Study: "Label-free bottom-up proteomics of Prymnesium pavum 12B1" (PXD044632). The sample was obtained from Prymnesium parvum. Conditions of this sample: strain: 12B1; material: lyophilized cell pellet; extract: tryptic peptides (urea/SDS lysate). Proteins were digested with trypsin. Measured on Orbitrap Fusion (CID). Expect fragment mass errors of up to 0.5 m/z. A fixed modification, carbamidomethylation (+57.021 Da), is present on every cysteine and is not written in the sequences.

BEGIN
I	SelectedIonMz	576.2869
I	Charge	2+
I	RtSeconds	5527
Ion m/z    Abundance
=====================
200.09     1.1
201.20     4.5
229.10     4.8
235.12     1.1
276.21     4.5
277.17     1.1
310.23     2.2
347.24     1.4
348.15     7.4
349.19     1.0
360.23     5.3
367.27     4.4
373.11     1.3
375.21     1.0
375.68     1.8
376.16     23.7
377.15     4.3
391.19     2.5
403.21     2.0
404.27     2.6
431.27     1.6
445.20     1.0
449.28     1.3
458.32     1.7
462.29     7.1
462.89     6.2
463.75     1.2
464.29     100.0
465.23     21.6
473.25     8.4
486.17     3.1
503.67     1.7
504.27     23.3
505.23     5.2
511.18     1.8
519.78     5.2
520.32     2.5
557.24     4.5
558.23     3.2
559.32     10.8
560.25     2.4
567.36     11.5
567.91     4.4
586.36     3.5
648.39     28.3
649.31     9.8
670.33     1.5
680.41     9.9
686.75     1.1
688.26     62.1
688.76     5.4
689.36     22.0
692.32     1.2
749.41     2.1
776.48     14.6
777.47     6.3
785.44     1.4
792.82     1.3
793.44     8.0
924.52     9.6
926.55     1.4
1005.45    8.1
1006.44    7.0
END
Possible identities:
* [Acetyl]-ADFQALPGYK (confidence 0.99)
PTMs: acetylation on the N-terminus; Chemical formula: C54H78N12O16; Monoisotopic mass: 1150.5659 Da; Error: -5.8 ppm; Share of listed intensity explained: 73%; Backbone bonds with an ion: 8 of 9; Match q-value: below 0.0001; From protein: peptidylprolyl isomerase (AB1Y20_010399, A0AB34IRU9); Location: 2-11; Observed mass: 1150.559 Da; Order taken from the database: A5-L6
Annotation: 310.23: y2, 367.27: y3, 464.29: y4, 648.39: y6, 776.48: y7, 462.29: y8++, 519.78: y9++, 229.10: b2, 376.16: b3, 504.27: b4, 688.26: b6, 785.44: b7, 1005.45: b9, 559.32: y5-H2O, 486.17: b4-H2O, 557.24: b5-H2O, 201.20: a2, 348.15: a3, 567.36: parent-H2O++, 377.15: b3 isotope, 465.23: y4 isotope, 505.23: b4 isotope, 649.31: y6 isotope, 777.47: y7 isotope